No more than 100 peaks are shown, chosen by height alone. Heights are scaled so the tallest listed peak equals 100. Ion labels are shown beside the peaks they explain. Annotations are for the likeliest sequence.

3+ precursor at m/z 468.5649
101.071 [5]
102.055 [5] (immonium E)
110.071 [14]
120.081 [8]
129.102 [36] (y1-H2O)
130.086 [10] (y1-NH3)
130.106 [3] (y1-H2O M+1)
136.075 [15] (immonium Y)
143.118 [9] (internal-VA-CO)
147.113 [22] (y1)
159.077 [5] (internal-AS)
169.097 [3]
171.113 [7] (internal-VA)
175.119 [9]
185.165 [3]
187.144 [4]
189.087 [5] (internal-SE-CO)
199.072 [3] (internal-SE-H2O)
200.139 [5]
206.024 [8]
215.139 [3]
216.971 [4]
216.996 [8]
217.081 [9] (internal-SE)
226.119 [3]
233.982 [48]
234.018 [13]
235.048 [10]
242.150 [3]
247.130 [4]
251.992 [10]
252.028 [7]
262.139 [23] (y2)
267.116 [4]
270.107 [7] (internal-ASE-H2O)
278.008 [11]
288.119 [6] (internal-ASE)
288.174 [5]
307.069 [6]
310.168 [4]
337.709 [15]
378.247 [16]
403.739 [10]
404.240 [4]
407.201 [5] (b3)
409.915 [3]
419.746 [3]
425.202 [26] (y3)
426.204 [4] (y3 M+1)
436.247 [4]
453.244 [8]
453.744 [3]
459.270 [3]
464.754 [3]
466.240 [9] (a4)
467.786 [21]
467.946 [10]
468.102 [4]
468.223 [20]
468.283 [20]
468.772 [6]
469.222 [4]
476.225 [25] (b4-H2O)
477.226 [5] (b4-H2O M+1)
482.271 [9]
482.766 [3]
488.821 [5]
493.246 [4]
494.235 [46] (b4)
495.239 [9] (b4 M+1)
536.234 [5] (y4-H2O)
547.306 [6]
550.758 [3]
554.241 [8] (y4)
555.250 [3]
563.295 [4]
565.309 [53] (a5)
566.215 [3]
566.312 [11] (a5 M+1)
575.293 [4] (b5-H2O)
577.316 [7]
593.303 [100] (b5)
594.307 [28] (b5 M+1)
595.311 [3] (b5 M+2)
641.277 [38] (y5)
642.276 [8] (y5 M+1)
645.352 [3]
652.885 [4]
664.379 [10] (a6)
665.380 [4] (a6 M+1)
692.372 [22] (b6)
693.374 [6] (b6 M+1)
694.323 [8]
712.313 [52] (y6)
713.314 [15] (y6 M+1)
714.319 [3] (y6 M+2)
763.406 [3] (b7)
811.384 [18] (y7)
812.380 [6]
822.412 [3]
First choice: RSYSVVASEYDK, near certain
Modifications: none
Theoretical neutral mass: 1402.6729 Da
Precursor mass error: +0.0 ppm
Intensity explained: 61%
Backbone bonds with an ion: 9 of 11
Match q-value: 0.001
Observed mass: 1402.673 Da
Specificity: one end was not made by the enzyme

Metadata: Source organism: Mus musculus. Sample details: strain: NRAS-mutated mouse melanoma cells; material: cultured melanoma cells; medium: HAM F-12 with 10% fetal bovine serum; extract: anti-ARAF immunoprecipitation, on-bead tryptic digest. The enzyme used for digestion was trypsin. Which instrument and fragmentation? Q Exactive HF-X and HCD.